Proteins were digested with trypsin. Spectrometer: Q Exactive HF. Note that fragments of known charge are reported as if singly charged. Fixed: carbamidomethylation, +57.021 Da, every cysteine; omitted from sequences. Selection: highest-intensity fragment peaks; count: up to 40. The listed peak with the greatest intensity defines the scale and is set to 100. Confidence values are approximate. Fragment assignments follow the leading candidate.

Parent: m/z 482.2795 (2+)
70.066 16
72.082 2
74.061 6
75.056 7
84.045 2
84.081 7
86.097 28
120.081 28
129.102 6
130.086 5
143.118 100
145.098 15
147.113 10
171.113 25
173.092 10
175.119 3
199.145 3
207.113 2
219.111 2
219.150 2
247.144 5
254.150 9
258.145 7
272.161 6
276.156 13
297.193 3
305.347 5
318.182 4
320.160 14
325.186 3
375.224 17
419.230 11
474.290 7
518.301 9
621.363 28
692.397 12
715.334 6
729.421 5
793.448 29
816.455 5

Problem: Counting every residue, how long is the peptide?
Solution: 9 residues.

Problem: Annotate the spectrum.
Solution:
* 147.113 = y1
* 276.156 = y2
* 375.224 = y3
* 474.290 = y4
* 621.363 = y5
* 692.397 = y6
* 793.448 = y7
* 171.113 = b2
* 272.161 = b3
* 129.102 = y1-H2O
* 130.086 = y1-NH3
* 258.145 = y2-H2O
* 254.150 = b3-H2O
* 325.186 = b4-H2O
* 143.118 = a2
* 145.098 = int(TA-CO)
* 173.092 = int(TA)
* 199.145 = int(VV)
* 219.111 = int(AF)
* 219.150 = int(FV-CO)
* 247.144 = int(FV)
* 318.182 = int(AFV)
* 320.160 = int(TAF)
* 419.230 = int(TAFV)
* 72.082 = Imm-V
* 74.061 = Imm-T
* 84.045 = Imm-E-H2O
* 84.081 = Imm-K-NH3
* 86.097 = Imm-L/I
* 120.081 = Imm-F

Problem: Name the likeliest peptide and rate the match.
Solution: GITAFVVEK
Probability: 0.99
Close rivals: n/a

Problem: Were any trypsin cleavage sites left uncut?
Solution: Zero.

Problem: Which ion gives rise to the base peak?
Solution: What appears at m/z 143.118 is a2, namely the first 2 residues (GI), charge 1+, minus CO.

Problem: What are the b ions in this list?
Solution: b2 and b3.

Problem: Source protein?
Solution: Short/branched chain specific acyl-CoA dehydrogenase, mitochondrial (VDGE_09908, A0A444RS09), residues 243 to 251 (not unique: other genes encoding it, 1).